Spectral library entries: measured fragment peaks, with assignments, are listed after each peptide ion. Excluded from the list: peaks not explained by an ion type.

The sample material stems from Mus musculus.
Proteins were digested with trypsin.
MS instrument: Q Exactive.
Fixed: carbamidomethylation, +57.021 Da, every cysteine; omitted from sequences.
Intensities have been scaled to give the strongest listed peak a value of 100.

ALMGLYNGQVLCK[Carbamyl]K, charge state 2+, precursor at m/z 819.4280
1322.690, 50 "y11+"
1305.666, 15 "y11-NH3+"
1152.584, 100 "y9+"
1135.554, 54 "y9-NH3+"
989.517, 84 "y8+"
972.492, 40 "y8-NH3+"
875.472, 70 "y7+"
858.444, 26 "y7-NH3+"
690.396, 30 "y5+"
673.371, 12 "y5-NH3+"
591.327, 71 "y4+"
574.300, 29 "y4-NH3+"
486.272, 11 "b5+"
478.243, 58 "y3+"
461.217, 36 "y3-NH3+"
458.279, 41 "a5+"
445.221, 11 "LCK[Carbamyl] internal"
373.189, 91 "b4+"
345.196, 23 "a4+"
332.138, 9 "CK[Carbamyl] internal"
318.213, 33 "y2+"
302.153, 59 "LMG internal"
189.069, 30 "MG internal"
185.128, 84 "b2+"
157.133, 80 "a2+"
147.113, 25 "y1+"
136.075, 44 "imm Y"
130.086, 11 "y1-NH3+"
129.102, 38 "y1-H2O+"
104.053, 39 "imm M"
Estimated probability: 0.90